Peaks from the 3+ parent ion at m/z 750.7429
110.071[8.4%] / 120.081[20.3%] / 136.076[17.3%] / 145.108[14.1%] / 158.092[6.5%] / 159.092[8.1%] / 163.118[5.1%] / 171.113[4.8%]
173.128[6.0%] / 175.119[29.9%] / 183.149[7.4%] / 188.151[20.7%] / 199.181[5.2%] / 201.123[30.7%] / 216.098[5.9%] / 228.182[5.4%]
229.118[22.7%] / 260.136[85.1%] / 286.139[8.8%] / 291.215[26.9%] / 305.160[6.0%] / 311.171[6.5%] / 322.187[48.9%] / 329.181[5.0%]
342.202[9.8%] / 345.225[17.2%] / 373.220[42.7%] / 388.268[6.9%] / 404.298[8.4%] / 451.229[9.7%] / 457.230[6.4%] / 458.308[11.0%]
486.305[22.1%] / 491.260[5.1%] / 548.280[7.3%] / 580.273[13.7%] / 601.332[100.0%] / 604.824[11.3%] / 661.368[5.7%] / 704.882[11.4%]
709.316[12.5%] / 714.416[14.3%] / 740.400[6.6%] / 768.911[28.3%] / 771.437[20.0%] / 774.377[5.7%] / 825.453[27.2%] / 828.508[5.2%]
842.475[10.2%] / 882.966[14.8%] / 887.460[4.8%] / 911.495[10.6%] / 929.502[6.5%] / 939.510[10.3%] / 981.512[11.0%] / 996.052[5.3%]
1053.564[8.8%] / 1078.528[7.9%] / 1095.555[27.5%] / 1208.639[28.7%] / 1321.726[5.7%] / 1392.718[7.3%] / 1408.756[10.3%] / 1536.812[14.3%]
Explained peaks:
120.081	F immonium
145.108	tag ion
158.092	y(1)-NH3
171.113	internal IG
173.128	internal SI-CO
175.119	y(1)
201.123	internal SI
216.098	internal GAS
229.118	internal LD
260.136	b(1)
286.139	internal DIG
305.160	y(2)-NH3
322.187	y(2)
329.181	internal IGAS
342.202	internal ILD
345.225	a(2)
373.220	b(2)
451.229	y(3)
458.308	a(3)
486.305	b(3)
491.260	y(6)++
548.280	y(7)++
580.273	y(4)
601.332	b(4)
604.824	y(8)++
661.368	y(9)++
704.882	y(10)++
709.316	y(5)
714.416	b(5)
740.400	y(11)++
768.911	y(12)++
771.437	b(6)
825.453	y(13)++
842.475	b(7)
882.966	y(14)++
911.495	b(8)-H2O
929.502	b(8)
939.510	y(15)++
981.512	y(6)
996.052	y(16)++
1078.528	y(7)-NH3
1095.555	y(7)
1208.639	y(8)
1321.726	y(9)
1408.756	y(10)
1536.812	y(12)
Top hit: [+144.1021]-DILDIGASILNK[+144.1021]EEEFR
Match confidence: 99%
PTMs: an iTRAQ 4-plex tag on the N-terminus and an iTRAQ 4-plex tag on K12; Precursor error: -3.5 ppm; Explained intensity: 84%; Backbone bonds with an ion: 16 of 16; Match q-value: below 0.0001; From protein: Uncharacterized protein C6orf163 homolog (Gm136, Q3V037); Position in protein: 47-63

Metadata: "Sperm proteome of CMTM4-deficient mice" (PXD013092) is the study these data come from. Sampled organism(s): Mus musculus. Conditions of this sample: material: sperm; itraq mix: Cmtm4 knockout and wild type. The digest was prepared with trypsin. The peptides were measured on Q Exactive.